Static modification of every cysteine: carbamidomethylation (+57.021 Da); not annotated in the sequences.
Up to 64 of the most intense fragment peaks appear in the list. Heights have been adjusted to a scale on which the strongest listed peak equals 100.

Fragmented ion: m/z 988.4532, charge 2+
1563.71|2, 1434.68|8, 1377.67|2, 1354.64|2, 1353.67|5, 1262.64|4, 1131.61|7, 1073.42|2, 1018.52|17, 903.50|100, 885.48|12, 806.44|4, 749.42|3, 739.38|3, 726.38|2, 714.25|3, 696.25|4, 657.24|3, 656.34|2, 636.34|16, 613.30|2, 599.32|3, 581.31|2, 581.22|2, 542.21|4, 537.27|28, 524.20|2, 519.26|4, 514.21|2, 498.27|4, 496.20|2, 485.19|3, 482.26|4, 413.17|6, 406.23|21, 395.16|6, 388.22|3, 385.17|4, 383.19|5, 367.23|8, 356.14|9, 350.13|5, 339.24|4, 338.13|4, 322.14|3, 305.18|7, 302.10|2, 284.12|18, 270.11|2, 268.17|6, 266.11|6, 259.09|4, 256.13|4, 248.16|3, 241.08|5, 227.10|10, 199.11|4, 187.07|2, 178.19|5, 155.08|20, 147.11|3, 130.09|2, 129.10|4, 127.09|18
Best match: GPEEEGDMLDPGLVMTGTK
Conf.: firm, 99%
PTMs: none; Theoretical neutral mass: 1974.8914 Da; Bond coverage: 17 of 18; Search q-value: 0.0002; Precursor neutral mass: 1974.892 Da; Order not shown by the fragments: G1-P2
Assigned peaks: a2 = 127.09; y1-H2O = 129.10; y1-NH3 = 130.09; y1 = 147.11; b2 = 155.08; internal EG = 187.07; internal PE-CO = 199.11; internal PE = 227.10; internal EE-H2O = 241.08; y2 = 248.16; a3 = 256.13; internal EE = 259.09; b3-H2O = 266.11; internal PGL = 268.17; internal DPG = 270.11; b3 = 284.12; internal EGD = 302.10; y3 = 305.18; internal PEE-H2O = 338.13; internal PEE = 356.14; internal PGLV = 367.23; internal LDPG = 383.19; a4 = 385.17; y4-H2O = 388.22; b4-H2O = 395.16; y4 = 406.23; b4 = 413.17; internal PEEE = 485.19; internal PGLVM = 498.27; y5-H2O = 519.26; b5-H2O = 524.20; y5 = 537.27; b5 = 542.21; b6-H2O = 581.22; internal PGLVMT = 599.32; y6 = 636.34; internal PEEEGD = 657.24; b7-H2O = 696.25; b7 = 714.25; y7 = 749.42; y8 = 806.44; y9-H2O = 885.48; y9 = 903.50; y10 = 1018.52; y11 = 1131.61; y12 = 1262.64; y13 = 1377.67; y14 = 1434.68

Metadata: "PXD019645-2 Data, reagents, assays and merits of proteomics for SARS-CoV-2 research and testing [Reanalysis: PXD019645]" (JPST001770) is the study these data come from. Peptides were generated by digestion with trypsin. The instrument used was Orbitrap Fusion Lumos.